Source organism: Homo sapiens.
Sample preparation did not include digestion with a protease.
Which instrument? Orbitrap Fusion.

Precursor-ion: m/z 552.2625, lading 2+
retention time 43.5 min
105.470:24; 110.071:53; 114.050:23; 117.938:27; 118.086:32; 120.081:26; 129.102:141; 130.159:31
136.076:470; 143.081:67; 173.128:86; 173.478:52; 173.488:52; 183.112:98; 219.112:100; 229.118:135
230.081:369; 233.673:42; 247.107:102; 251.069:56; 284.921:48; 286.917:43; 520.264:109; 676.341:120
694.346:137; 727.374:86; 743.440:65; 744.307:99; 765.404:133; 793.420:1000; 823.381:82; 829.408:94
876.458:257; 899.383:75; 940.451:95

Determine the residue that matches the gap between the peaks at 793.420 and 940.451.
The observed gap, 147.031, agrees with the residue mass of methionine (M) with oxidation, 147.035.

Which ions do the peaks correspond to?
y1: 118.086
y7: 793.420
y8: 940.451
b6: 744.307
y2-H2O: 229.118
y8-CH4SO: 876.458
b2-CH4SO: 247.107
parent-CH4SO++: 520.264
immonium Y: 136.076

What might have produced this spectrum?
{"YM[Oxidation]GGRYIEV": "98%"}